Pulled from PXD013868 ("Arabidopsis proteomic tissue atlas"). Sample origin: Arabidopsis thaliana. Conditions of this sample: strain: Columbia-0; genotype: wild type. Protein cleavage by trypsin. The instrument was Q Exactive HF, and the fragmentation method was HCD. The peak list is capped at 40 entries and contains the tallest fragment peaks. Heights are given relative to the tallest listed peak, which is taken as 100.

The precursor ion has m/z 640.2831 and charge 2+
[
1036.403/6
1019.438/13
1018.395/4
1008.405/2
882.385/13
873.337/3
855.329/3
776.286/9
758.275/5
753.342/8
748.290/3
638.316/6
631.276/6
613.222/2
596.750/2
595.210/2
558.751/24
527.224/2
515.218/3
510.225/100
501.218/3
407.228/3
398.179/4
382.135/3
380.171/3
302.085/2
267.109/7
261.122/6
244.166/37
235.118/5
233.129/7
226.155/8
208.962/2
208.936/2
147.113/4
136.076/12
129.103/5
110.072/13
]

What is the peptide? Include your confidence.
YPHEDSGSYPK (99%)

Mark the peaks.
ion	m/z
y1	147.11
y2	244.17
y3	407.23
y6	638.32
y7	753.34
y8	882.39
y9	1019.44
y9^2+	510.23
y10^2+	558.75
b2	261.12
b3	398.18
b4	527.22
b8	873.34
b9	1036.40
y1-18	129.10
y2-18	226.16
y9-18^2+	501.22
b3-18	380.17
b8-18	855.33
b9-18	1018.40
a2	233.13
a9	1008.41
parent-18^2+	631.28
int(PH)	235.12
int(HE)	267.11
int(HED)	382.14
immonium H	110.07
immonium Y	136.08

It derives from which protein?
(thale cress) hypothetical protein (AT9943_LOCUS18664, A0A7G2F6T4), residues 25 to 35 (other genes whose proteins hold it: 4).

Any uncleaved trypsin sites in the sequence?
No.

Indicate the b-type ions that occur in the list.
b2, b3, b4, b8 and b9.

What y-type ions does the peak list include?
y1, y2, y3, y6, y7, y8, y9 and y10.